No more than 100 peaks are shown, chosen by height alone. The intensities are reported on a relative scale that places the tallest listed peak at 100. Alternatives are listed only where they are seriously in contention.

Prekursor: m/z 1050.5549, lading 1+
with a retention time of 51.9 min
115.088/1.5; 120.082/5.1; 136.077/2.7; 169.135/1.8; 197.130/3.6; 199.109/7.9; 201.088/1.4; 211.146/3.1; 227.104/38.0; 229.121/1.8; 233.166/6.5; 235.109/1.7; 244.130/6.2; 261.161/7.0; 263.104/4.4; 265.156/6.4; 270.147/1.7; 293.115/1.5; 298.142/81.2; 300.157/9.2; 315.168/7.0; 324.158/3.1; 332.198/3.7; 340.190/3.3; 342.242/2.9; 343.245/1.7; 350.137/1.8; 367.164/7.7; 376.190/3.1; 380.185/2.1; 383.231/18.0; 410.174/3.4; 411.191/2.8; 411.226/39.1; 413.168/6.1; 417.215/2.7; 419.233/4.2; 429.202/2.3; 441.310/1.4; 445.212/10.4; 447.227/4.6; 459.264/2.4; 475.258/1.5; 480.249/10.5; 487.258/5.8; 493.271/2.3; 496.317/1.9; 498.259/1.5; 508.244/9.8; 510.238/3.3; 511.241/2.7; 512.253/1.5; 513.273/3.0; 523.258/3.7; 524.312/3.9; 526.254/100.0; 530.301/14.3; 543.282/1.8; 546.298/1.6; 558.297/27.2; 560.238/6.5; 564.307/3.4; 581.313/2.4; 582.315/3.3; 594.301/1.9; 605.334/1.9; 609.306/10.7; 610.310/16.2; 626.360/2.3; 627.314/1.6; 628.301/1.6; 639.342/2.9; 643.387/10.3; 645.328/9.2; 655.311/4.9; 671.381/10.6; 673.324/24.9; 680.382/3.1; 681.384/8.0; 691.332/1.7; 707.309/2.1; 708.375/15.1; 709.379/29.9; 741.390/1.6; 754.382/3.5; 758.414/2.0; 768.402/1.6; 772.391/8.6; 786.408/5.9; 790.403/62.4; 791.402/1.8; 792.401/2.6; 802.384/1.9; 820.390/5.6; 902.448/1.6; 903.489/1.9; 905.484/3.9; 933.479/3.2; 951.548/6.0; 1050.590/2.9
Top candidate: FLPEALDFV [99%]
PTMs: none
Elemental formula: C52H75N9O14
Error: +4.1 ppm
Intensity explained: 57%
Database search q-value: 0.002
Organism: Homo sapiens
Observed mass: 1049.548 Da
Order taken from the database: P3-E4
Explained peaks: 265.16 y2+; 380.19 y3+; 493.27 y4+; 564.31 y5+; 790.40 y7+; 903.49 y8+; 261.16 b2+; 487.26 b4+; 558.30 b5+; 671.38 b6+; 786.41 b7+; 933.48 b8+; 475.26 y4-H2O+; 546.30 y5-H2O+; 772.39 y7-H2O+; 768.40 b7-H2O+; 233.17 a2+; 459.26 a4+; 530.30 a5+; 643.39 a6+; 758.41 a7+; 905.48 a8+; 298.14 internal-PEA; 300.16 internal-ALD; 340.19 internal-LPE; 376.19 internal-LDF; 411.23 internal-LPEA; 429.20 internal-EALD; 447.23 internal-ALDF; 526.25 internal-PEALD; 673.32 internal-PEALDF; 120.08 imm F; 791.40 y7+ 13C

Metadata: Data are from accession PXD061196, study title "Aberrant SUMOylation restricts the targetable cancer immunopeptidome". Species of origin: Homo sapiens. Cells lysed in 1% CHAPS; HLA-A/B/C complexes immunopurified with W6/32 antibody, peptides eluted with 1% TFA, C18 desalted; nano-LC-MS/MS data-dependent acquisition on Orbitrap, unspecific Byonic search with netMHCpan binding assignment. Digestion: none; peptides measured without protease treatment. Acquisition: HCD on Q Exactive.